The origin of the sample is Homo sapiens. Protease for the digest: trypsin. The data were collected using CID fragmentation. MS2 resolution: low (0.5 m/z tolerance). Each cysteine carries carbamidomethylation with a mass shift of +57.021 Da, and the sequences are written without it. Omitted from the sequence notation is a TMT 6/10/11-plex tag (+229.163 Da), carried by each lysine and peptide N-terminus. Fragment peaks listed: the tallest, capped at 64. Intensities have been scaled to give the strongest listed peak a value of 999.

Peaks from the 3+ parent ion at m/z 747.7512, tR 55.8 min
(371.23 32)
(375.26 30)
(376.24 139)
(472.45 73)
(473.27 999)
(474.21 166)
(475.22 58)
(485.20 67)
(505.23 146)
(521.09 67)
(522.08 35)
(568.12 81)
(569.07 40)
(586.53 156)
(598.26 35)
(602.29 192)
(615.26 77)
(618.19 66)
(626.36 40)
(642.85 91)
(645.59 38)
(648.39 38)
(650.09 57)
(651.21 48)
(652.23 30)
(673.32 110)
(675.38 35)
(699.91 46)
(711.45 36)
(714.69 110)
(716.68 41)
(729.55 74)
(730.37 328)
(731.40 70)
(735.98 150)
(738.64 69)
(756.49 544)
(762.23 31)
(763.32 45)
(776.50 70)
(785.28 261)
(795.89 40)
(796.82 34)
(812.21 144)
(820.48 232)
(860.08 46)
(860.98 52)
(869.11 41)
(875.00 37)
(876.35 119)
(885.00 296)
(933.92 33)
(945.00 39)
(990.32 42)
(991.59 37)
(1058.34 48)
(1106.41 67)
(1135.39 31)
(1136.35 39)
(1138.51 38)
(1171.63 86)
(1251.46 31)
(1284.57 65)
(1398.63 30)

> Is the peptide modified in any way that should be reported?
No, none to report.

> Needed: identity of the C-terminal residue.
Lysine (K).

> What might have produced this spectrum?
VEEDLDQILNLGAEPK
Confidence: very high
Runners-up: none close

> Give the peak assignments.
376.24 y1, 473.27 y2, 602.29 y3, 673.32 y4, 730.37 y5, 1171.63 b8, 586.53 b8++, 1284.57 b9, 642.85 b9++, 1398.63 b10, 699.91 b10++, 756.49 b11++, 785.28 b12++, 820.48 b13++, 885.00 b14++, 876.35 b14-H2O++ or b14-NH3++, 474.21 y2 isotope, 731.40 y5 isotope